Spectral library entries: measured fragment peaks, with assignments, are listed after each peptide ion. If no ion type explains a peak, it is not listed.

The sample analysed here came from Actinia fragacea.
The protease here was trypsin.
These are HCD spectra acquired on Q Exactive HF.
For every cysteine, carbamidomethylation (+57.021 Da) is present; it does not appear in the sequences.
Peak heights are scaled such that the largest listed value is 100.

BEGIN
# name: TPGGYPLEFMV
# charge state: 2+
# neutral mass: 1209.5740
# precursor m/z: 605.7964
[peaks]
102.0554 <10%>[imm E]  104.0534 <63%>[imm M]  118.0866 <18%>[y1]  120.0812 <100%>[imm F]  136.0759 <12%>[imm Y]  183.1490 <5%>[int(PL-CO)]  211.1443 <6%>[int(PL)]  249.1268 <16%>[y2]
340.1866 <12%>[int(PLE)]  375.1656 <8%>[int(PGGY)]  448.2191 <5%>[a5]  458.2031 <7%>[b5-H2O]  476.2136 <14%>[b5]  487.2534 <10%>[int(PLEF)]  668.3373 <5%>[b7-H2O]  686.3494 <10%>[b7]
797.3838 <8%>[b8-H2O]  815.3944 <22%>[b8]  944.4531 <8%>[b9-H2O]  962.4631 <10%>[b9]
END
Probability correct: 0.99

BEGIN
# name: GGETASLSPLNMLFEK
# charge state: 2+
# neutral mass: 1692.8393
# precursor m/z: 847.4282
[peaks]
102.0555 <18%>[imm E]  115.0507 <13%>[b2]  120.0812 <54%>[imm F]  129.1026 <21%>[y1-H2O]  147.1129 <23%>[y1]  244.0932 <31%>[b3]  325.1869 <13%>[int(PLN)]  327.1299 <23%>[b4-H2O]
345.1402 <17%>[b4]  398.1670 <14%>[b5-H2O]  416.1765 <15%>[b5]  423.2240 <18%>[y3]  456.2283 <13%>[int(PLNM)]  485.1985 <14%>[b6-H2O]  536.3090 <15%>[y4]  598.2812 <12%>[b7-H2O]
781.3875 <16%>[y6]  991.5272 <83%>[y8]  1078.5590 <100%>[y9]  1191.6432 <27%>[y10]  1278.6699 <55%>[y11]  1349.7146 <22%>[y12]
END
Probability correct: 0.99

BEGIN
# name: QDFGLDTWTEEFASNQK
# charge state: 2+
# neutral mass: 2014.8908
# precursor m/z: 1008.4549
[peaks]
101.0717 <59%>[a1]  120.0812 <91%>[imm F]  129.1024 <27%>[y1-H2O]  130.0862 <23%>[y1-NH3]  147.1130 <27%>[y1]  171.1131 <22%>[int(GL)]  226.0823 <24%>[b2-H2O]  244.0931 <77%>[b2]
374.1346 <51%>[b3-NH3]  389.2142 <38%>[y3]  391.1615 <45%>[b3]  430.1731 <24%>[b4-H2O]  431.1563 <100%>[b4-NH3]  433.2093 <32%>[int(DFGL)]  448.1826 <30%>[b4]  476.2466 <88%>[y4]
547.2820 <55%>[y5]  694.3495 <54%>[y6]  760.3164 <31%>[b7-NH3]  823.3922 <39%>[y7]  952.4352 <50%>[y8]  999.9490 <48%>[prec-NH3 2+]  1053.4811 <69%>[y9]  1054.4852 <82%>[y9 isotope]
1239.5648 <70%>[y10]  1340.6075 <55%>[y11]  1455.6287 <58%>[y12]
END
Probability correct: 0.99